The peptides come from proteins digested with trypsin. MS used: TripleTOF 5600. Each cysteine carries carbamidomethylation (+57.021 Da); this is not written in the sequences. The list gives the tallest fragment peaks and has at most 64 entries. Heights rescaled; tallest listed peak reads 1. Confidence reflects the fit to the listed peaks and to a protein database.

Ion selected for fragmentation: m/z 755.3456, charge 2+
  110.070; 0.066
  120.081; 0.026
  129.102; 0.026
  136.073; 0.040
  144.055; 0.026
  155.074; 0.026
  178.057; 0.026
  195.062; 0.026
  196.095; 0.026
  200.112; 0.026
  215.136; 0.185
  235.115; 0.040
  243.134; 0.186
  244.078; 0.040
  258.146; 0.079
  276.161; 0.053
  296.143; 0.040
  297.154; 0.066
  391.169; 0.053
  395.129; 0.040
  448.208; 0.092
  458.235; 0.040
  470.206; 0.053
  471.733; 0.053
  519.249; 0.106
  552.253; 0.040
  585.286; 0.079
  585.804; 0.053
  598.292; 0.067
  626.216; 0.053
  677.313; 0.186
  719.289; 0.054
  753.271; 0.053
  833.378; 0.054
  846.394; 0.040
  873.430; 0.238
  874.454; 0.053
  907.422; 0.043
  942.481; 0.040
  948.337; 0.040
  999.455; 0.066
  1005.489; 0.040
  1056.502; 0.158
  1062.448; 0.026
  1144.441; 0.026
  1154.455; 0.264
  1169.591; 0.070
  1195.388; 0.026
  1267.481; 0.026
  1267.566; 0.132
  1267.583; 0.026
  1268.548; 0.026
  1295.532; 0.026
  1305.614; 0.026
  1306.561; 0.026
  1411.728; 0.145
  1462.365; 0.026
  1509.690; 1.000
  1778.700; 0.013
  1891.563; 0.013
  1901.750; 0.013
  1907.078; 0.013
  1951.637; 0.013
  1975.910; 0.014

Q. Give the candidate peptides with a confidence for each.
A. IEIGGS[Phospho]PVSAAGDEK
Match probability: 0.99

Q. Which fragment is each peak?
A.
448.208	y4
519.249	y5
677.313	y7
873.430	y9
1154.455	y12
1267.566	y13
243.134	b2
833.378	b8
129.102	y1-H2O
258.146	y2-H2O
471.733	y10-H3PO4^2
999.455	y11-H3PO4
1056.502	y12-H3PO4
1169.591	y13-H3PO4
585.286	y13-H3PO4^2
215.136	a2
1509.690	p

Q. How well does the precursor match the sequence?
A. Calculated m/z 755.3453 implies an error of +0.4 ppm.